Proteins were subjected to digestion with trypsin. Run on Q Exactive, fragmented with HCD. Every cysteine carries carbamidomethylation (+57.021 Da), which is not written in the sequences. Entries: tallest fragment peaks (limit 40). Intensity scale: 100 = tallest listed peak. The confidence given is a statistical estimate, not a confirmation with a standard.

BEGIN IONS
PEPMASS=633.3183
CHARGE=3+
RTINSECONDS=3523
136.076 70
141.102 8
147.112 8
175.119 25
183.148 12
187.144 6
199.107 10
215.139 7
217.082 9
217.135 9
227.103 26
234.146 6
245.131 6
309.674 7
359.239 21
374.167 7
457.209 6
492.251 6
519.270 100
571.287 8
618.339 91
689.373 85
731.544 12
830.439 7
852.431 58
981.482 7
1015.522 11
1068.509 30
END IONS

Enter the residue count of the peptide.
15 amino acid residues.

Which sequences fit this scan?
- LPEFTK(+114.04)SEYAVCALR 99%

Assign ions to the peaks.
- 136.076: imm(Y)
- 175.119: y1
- 183.148: a2
- 199.107: internal PE-CO
- 217.082: internal SE
- 227.103: internal PE
- 309.674: y5 2+
- 359.239: y3
- 374.167: internal PEF
- 519.270: y4
- 618.339: y5
- 689.373: y6
- 830.439: b6
- 852.431: y7
- 981.482: y8
- 1068.509: y9

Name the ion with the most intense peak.
That's y4 at m/z 519.270, in other words the last 4 residues (CALR), charge 1+.

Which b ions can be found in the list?
b6.

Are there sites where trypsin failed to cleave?
No, none.

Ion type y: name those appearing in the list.
y1, y3, y4, y5, y6, y7, y8 and y9.